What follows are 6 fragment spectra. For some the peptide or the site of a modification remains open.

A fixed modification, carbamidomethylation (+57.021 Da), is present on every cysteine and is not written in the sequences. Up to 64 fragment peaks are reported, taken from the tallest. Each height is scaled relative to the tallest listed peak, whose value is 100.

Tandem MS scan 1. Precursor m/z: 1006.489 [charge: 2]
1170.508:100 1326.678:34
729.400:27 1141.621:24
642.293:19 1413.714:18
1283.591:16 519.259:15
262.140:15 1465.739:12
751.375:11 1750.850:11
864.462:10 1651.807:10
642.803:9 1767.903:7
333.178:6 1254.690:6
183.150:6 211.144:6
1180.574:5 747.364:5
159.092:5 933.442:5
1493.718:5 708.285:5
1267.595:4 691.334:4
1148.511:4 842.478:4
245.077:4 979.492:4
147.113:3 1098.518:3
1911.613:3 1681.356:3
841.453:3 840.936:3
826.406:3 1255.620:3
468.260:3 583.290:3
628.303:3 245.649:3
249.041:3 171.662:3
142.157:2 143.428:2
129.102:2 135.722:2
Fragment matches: y1 (147.113) | y2 (262.140) | y3 (333.178) | y4 (519.259) | y6 (729.400) | y7 (842.478) | y8 (979.492) | y11 (1326.678) | y12 (1413.714) | y15^2+ (840.936) | y16 (1767.903) | b2 (245.077) | b11 (1170.508) | b12 (1283.591) | b12^2+ (642.293) | b14 (1493.718) | b14^2+ (747.364) | b16 (1750.850) | b17^2+ (933.442) | y1-H2O (129.102) | y9-H2O (1098.518) | a14 (1465.739) | internal PI-CO (183.150) | internal PI (211.144) | internal PLWA (468.260) | internal PLWAD (583.290) | Imm-W (159.092)
Putative IDs: {"DESGPISPLHDIPLWADK + a sodium ion in place of a proton (+21.982 Da) (site open)": "90%"}

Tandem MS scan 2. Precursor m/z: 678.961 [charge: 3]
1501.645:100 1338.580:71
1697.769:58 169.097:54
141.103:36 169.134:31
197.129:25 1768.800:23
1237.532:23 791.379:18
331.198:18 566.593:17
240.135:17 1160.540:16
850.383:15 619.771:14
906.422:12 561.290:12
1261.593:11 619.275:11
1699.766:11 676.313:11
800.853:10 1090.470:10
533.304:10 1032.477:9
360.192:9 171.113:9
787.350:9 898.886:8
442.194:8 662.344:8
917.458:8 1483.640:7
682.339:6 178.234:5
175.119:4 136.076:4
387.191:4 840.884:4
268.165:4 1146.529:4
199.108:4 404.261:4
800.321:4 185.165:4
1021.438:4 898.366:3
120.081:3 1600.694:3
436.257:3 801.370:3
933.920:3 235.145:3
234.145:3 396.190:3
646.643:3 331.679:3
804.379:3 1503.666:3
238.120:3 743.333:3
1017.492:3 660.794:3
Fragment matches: y1 (175.119) | y3 (404.261) | y4 (533.304) | y5 (662.344) | y5^2+ (331.679) | y6 (791.379) | y7 (906.422) | y8 (1021.438) | y12^2+ (800.321) | y14^2+ (898.366) | b2 (169.097) | b3 (240.135) | b5 (436.257) | y6-H2O^2+ (387.191) | y9-H3PO4 (1090.470) | y10-H3PO4 (1237.532) | y10-H3PO4^2+ (619.275) | y11-H3PO4 (1338.580) | y12-H3PO4 (1501.645) | y13-H3PO4 (1600.694) | y13-H3PO4^2+ (800.853) | y14-H3PO4 (1697.769) | y15-H3PO4 (1768.800) | b11-H3PO4 (1146.529) | a2 (141.103) | internal PV-CO (169.134) | internal PV (197.129) | internal APV (268.165) | internal PVY (360.192) | Imm-F (120.081) | Imm-Y (136.076)
Putative IDs: {"APAPVYTFS(ph)DDEEETKR": "98%"}

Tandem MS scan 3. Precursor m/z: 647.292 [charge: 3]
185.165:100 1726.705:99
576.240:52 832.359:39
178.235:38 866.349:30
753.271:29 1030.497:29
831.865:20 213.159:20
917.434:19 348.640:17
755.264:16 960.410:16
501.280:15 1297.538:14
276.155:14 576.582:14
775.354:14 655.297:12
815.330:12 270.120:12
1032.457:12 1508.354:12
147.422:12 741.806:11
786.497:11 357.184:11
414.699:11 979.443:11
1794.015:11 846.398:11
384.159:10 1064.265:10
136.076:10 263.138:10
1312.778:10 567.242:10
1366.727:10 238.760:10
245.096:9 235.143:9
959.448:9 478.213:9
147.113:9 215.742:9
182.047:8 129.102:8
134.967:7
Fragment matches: y1 (147.113) | y2 (276.155) | y5 (655.297) | y8 (960.410) | y11 (1297.538) | y13^2+ (741.806) | y14^2+ (815.330) | y15 (1726.705) | y15^3+ (576.240) | b2 (213.159) | b15^2+ (832.359) | y1-H2O (129.102) | a2 (185.165) | Imm-Y (136.076)
Putative IDs: {"LVPM(ox)NAHEASSMYSEEK at M+1": "98%"}

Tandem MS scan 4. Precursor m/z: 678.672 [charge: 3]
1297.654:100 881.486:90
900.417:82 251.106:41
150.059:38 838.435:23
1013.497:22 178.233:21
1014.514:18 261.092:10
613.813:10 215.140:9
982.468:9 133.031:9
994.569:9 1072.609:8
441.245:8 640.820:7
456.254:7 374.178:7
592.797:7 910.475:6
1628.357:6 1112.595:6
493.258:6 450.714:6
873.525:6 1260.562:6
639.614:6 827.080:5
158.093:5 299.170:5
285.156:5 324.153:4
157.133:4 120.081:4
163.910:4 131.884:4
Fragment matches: y1 (150.059) | y2 (251.106) | b4 (456.254) | b8 (900.417) | b8^2+ (450.714) | b9 (1013.497) | b11^2+ (613.813) | b12 (1297.654) | b12-NH3^2+ (640.820) | a2 (157.133) | internal LT (215.140) | internal ME (261.092) | internal VNA (285.156) | internal NAI (299.170) | internal IME (374.178)
Putative IDs: {"ALRN(deam)NQSDIVNAIMELTM": "65%", "ALRNN(deam)QSDIVNAIMELTM": "20%"}
Same sequence; the site is what is uncertain.

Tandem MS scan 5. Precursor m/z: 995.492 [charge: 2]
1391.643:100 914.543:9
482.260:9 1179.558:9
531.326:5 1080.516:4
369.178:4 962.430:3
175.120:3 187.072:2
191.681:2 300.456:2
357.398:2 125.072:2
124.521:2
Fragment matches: y1 (175.120) | y5 (531.326) | y9 (1080.516) | y10 (1179.558) | y12 (1391.643) | b2 (187.072) | y8-NH3 (962.430) | b5-H2O (482.260)
Putative IDs: {"EGIVTVPDVTW(diox)DDVGSLR": "35%"}

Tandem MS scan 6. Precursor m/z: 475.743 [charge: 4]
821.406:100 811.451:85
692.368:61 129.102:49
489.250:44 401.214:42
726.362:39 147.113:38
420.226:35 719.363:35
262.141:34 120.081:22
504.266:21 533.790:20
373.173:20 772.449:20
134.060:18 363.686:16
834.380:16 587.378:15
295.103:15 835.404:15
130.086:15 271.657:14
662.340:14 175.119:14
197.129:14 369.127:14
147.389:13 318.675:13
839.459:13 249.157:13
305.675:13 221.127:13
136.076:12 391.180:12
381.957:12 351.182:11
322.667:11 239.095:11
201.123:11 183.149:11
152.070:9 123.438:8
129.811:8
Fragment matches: y1 (147.113) | y2 (262.141) | y3 (391.180) | y4 (504.266) | y6 (662.340) | y7 (719.363) | y8 (834.380) | b6 (726.362) | b6^2+ (363.686) | b7 (839.459) | b7^2+ (420.226) | b9^2+ (533.790) | y1-H2O (129.102) | y1-NH3 (130.086) | y3-H2O (373.173) | y6-H2O^2+ (322.667) | y7-H2O^2+ (351.182) | a7 (811.451)
Putative IDs: {"KAHIM(ox)EIQVN(deam)GGTIEDK": "90%"}

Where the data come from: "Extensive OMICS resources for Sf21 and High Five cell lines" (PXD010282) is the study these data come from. The study covers Spodoptera frugiperda and Trichoplusia ni. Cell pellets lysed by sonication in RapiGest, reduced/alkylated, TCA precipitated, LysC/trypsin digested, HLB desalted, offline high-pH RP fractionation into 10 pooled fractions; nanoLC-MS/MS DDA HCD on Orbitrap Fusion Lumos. Peptides were generated by digestion with trypsin. The software merged each recognised isotope cluster into one peak at charge 1.